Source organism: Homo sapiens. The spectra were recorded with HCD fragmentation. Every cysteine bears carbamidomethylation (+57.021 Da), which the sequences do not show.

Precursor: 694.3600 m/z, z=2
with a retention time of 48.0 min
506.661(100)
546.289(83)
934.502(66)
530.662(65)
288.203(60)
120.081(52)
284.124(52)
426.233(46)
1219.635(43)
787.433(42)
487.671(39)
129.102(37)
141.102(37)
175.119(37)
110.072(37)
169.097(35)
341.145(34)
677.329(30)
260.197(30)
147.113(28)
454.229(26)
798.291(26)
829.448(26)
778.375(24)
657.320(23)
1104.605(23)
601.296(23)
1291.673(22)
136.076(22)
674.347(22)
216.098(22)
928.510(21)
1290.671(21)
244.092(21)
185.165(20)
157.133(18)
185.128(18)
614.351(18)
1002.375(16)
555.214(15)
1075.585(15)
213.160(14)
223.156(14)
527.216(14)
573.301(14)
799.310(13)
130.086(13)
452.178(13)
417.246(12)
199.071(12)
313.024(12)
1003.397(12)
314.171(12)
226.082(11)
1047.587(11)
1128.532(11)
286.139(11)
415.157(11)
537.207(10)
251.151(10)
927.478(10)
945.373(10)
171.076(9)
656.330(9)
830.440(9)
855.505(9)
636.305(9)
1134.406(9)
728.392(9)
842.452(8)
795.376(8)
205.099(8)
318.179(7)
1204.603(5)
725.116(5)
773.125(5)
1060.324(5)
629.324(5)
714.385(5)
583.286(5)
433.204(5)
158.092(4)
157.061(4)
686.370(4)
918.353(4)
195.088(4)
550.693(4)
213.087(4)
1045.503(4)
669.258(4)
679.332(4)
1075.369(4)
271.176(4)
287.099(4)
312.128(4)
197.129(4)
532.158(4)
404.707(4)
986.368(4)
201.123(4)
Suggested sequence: PADGLFIQGNDLK
Reliability: probable, 90%
Precursor error: -6.4 ppm | Matched intensity: 47% | Protein match: Plasma membrane calcium-transporting ATPase 2 (ATP2B2, Q01814) | Protein positions: 223-235 | Taxon: Homo sapiens | Precursor neutral mass: 1386.705 Da | Order taken from the database: G9-D11
Annotation:
mz,ion
120.08,imm(F)
129.10,y1-H2O
130.09,y1-NH3
141.10,a2
147.11,y1
169.10,b2
244.09,int ADG
260.20,y2
284.12,b3
286.14,int DGL
287.10,int GND
318.18,int GLF
341.15,b4
415.16,int QGND
426.23,a5
454.23,b5
546.29,y5
573.30,a6
583.29,b6-H2O
601.30,b6
656.33,y6-H2O
657.32,y6-NH3
674.35,y6
714.39,b7
787.43,y7
934.50,y8
1047.59,y9
1104.61,y10
1128.53,b11
1219.64,y11
1290.67,y12
1291.67,y12+i